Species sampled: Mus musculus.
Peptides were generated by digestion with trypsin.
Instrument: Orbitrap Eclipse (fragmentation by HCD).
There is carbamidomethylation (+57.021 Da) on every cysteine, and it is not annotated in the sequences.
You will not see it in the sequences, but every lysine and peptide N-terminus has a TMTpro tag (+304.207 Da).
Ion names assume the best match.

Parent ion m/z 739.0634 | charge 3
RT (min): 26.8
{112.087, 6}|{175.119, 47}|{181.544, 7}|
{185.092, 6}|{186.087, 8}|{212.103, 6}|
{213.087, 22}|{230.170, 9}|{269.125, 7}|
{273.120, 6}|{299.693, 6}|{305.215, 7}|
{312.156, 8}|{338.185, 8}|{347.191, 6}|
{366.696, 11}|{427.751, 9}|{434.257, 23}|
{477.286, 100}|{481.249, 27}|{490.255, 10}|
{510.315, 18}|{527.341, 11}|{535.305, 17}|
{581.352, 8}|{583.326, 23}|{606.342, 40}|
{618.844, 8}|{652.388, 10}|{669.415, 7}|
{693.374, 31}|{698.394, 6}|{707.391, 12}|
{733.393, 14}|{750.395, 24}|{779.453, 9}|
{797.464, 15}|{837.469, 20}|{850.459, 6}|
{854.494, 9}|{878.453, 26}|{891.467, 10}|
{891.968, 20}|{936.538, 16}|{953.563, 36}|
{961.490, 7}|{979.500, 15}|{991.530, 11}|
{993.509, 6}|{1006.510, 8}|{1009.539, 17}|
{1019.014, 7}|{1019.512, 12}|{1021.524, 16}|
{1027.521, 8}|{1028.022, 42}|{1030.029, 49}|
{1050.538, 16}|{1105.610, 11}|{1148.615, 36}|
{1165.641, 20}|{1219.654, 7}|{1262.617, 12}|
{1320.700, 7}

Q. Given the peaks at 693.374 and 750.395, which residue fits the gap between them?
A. A difference of 57.021 is observed; it matches glycine (G), residue mass 57.021.

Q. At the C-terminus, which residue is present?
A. Arginine, i.e. R.

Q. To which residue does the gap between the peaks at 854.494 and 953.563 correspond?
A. The interval measures 99.069 and matches valine (V), residue mass 99.068.

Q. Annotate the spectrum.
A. 112.087 [imm R-NH3], 175.119 [y1+], 185.092 [int(PD-CO)], 186.087 [int(GQ)], 213.087 [int(PD)], 273.120 [int(SGQ)], 299.693 [y5++], 305.215 [intact tag], 312.156 [int(PDV)], 427.751 [y8++], 434.257 [b1+], 477.286 [y9++], 510.315 [y4-NH3+], 527.341 [y4+], 535.305 [b2+], 581.352 [y5-NH3+], 583.326 [y11++], 606.342 [b3+], 618.844 [y12++], 652.388 [y6-NH3+], 669.415 [y6+], 693.374 [b4+], 733.393 [y14++], 750.395 [b5+], 837.469 [y8-NH3+], 850.459 [a6+], 854.494 [y8+], 878.453 [b6+], 891.467 [y18++], 891.968 [y18++ M+1], 936.538 [y9-NH3+], 953.563 [y9+], 961.490 [b7-H2O+], 979.500 [b7+], 1050.538 [b8+], 1148.615 [y11-NH3+], 1165.641 [y11+], 1219.654 [y12-NH3+], 1262.617 [b10+], 1320.700 [y13-NH3+]

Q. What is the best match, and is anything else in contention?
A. ETASGQTAPDVGQAAPVRR
Conf.: 0.99

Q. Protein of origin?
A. Microtubule-associated tumor suppressor candidate 2 homolog (Mtus2, Q3UHD3), residues 412 to 430.

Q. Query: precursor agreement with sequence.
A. The mass error is +0.3 ppm, as the calculated m/z is 739.0632.

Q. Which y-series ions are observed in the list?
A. y1, y4, y5, y6, y8, y9, y11, y12, y14 and y18.

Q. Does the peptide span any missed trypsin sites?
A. 1 left uncut: after R18.